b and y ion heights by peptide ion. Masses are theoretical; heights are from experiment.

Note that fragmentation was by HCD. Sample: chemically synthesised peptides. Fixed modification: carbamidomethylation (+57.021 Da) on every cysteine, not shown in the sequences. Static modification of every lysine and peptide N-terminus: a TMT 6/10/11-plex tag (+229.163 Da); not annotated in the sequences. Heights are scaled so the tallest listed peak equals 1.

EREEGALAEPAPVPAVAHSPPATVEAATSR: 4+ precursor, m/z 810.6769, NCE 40
175.119 / 0.170 "y1", 258.161 / 0.010 "b2++", 262.151 / 0.040 "y2", 322.682 / 0.020 "b3++", 359.213 / 0.030 "b1"
363.199 / 0.040 "y3", 367.196 / 0.060 "y7++", 387.203 / 0.050 "b4++", 415.714 / 0.050 "b5++", 434.236 / 0.050 "y4"
451.232 / 0.180 "b6++", 501.764 / 0.060 "y10++", 505.273 / 0.260 "y5", 507.775 / 0.360 "b7++", 515.314 / 0.030 "b2"
543.293 / 0.400 "b8++", 550.291 / 0.180 "y11++", 593.807 / 0.220 "y12++", 607.814 / 1.000 "b9++", 634.315 / 0.130 "y6"
644.357 / 0.040 "b3", 656.341 / 0.530 "b10++", 691.859 / 0.900 "b11++", 733.384 / 0.100 "y7", 740.386 / 0.170 "b12++"
773.399 / 0.060 "b4", 789.920 / 0.350 "b13++", 830.421 / 0.040 "b5", 831.434 / 0.040 "y17++", 834.432 / 0.120 "y8"
836.441 / 0.010 "b23+++", 838.446 / 0.040 "b14++", 873.965 / 0.070 "b15++", 901.458 / 0.130 "b6", 905.469 / 0.130 "y9"
923.499 / 0.020 "b16++", 929.495 / 0.010 "y19++", 1002.521 / 0.340 "y10", 1013.539 / 0.020 "y21++", 1014.542 / 0.130 "b7"
1085.579 / 0.140 "b8", 1099.574 / 0.680 "y11", 1186.606 / 0.410 "y12", 1214.621 / 0.310 "b9", 1311.674 / 0.020 "b10"
1323.665 / 0.080 "y13", 1382.711 / 0.130 "b11", 1394.702 / 0.060 "y14", 1479.764 / 0.010 "b12", 1578.833 / 0.040 "b13"
1661.861 / 0.030 "y17"

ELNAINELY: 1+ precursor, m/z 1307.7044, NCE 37
359.213 / 0.480 "b1", 472.297 / 0.300 "b2", 586.340 / 1.000 "b3", 657.377 / 0.750 "b4", 770.461 / 0.220 "b5"
884.504 / 0.210 "b6", 1013.547 / 0.120 "b7", 1126.631 / 0.010 "b8"

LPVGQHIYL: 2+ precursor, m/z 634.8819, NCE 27
295.165 / 0.040 "y2", 343.254 / 0.060 "b1", 408.249 / 0.020 "y3", 431.261 / 1.000 "b6++", 487.803 / 0.770 "b7++"
539.375 / 0.020 "b3", 545.308 / 0.030 "y4", 569.335 / 0.380 "b8++", 596.397 / 0.020 "b4", 724.456 / 0.210 "b5"
861.514 / 0.080 "b6", 926.509 / 0.030 "y8", 974.598 / 0.020 "b7"

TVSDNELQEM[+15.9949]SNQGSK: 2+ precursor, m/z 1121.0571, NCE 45
331.218 / 1.000 "b1", 376.276 / 0.400 "y1", 430.286 / 0.430 "b2", 463.308 / 0.200 "y2", 517.318 / 0.220 "b3"
520.329 / 0.380 "y3", 632.345 / 0.900 "b4", 648.388 / 0.140 "y4", 746.388 / 0.360 "b5", 762.431 / 0.170 "y5"
849.463 / 0.100 "y6", 875.431 / 0.510 "b6", 988.515 / 0.170 "b7", 1116.573 / 0.080 "b8"

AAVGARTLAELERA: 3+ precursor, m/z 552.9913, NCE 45
246.156 / 0.533 "y2", 301.207 / 0.598 "b1", 372.244 / 1.000 "b2", 375.199 / 0.130 "y3", 378.240 / 0.228 "b6++"
428.764 / 0.098 "b7++", 471.313 / 0.641 "b3", 485.306 / 0.174 "b8++", 488.283 / 0.446 "y4", 520.824 / 0.402 "b9++"
528.334 / 0.739 "b4", 585.346 / 0.978 "b10++", 599.371 / 0.293 "b5", 617.325 / 0.543 "y5", 641.888 / 0.228 "b11++"
643.365 / 0.141 "y12++", 678.883 / 0.141 "y13++", 688.362 / 0.533 "y6", 706.409 / 0.217 "b12++", 801.446 / 0.250 "y7"
902.494 / 0.283 "y8"

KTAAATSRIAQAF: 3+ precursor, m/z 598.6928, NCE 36
166.086 / 0.750 "y1", 237.123 / 0.333 "y2", 294.218 / 0.458 "b1++", 344.742 / 0.583 "b2++", 365.182 / 0.042 "y3"
380.260 / 1.000 "b3++", 415.779 / 0.750 "b4++", 451.297 / 0.542 "b5++", 501.821 / 0.542 "b6++", 545.337 / 0.292 "b7++"
587.428 / 0.083 "b1", 623.388 / 0.208 "b8++", 679.930 / 0.083 "b9++", 705.404 / 0.083 "y6", 715.448 / 0.250 "b10++"
779.477 / 0.417 "b11++", 792.436 / 0.125 "y7", 814.996 / 0.167 "b12++", 893.484 / 0.292 "y8", 964.521 / 0.375 "y9"
1035.558 / 0.417 "y10", 1106.595 / 0.250 "y11", 1207.643 / 0.292 "y12"